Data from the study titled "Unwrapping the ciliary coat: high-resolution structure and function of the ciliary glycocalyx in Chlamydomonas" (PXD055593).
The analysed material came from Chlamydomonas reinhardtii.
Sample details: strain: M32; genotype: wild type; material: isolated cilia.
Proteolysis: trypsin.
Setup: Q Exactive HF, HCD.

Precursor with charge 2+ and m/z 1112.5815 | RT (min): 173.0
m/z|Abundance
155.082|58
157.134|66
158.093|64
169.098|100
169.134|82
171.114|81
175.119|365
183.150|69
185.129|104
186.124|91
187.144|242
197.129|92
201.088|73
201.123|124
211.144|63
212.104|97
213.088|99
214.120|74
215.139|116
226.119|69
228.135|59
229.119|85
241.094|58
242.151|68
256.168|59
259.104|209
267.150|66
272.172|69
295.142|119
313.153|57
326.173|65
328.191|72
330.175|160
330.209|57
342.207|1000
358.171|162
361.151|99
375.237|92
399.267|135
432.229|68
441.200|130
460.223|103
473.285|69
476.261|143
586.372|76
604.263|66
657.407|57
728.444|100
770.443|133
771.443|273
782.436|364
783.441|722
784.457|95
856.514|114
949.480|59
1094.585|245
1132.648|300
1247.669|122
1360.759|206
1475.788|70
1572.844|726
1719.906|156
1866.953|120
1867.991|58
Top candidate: GSNVFFPDLDYLQAALLQGR
Confidence: 0.99
Mods: none
Monoisotopic mass: 2223.1324 Da
Backbone bonds with an ion: 13 of 19
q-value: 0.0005
Protein match: Uncharacterized protein (CHLRE_01g017650v5, A0A2K3E5X9)
Measured neutral mass: 2223.148 Da
Order not shown by the fragments: G1-N3, Y11-Q13, L17-G19
Fragment assignments: 158.093 [y_1-NH3]; 175.119 [y_1]; 241.094 [b_3-H2O]; 256.168 [int AAL]; 259.104 [b_3]; 326.173 [int PDL]; 330.175 [a_4]; 358.171 [b_4]; 441.200 [int PDLD]; 473.285 [y_4]; 586.372 [y_5]; 604.263 [int PDLDY]; 657.407 [y_6]; 728.444 [y_7]; 1132.648 [y_10]; 1247.669 [y_11]; 1360.759 [y_12]; 1475.788 [y_13]; 1572.844 [y_14]; 1719.906 [y_15]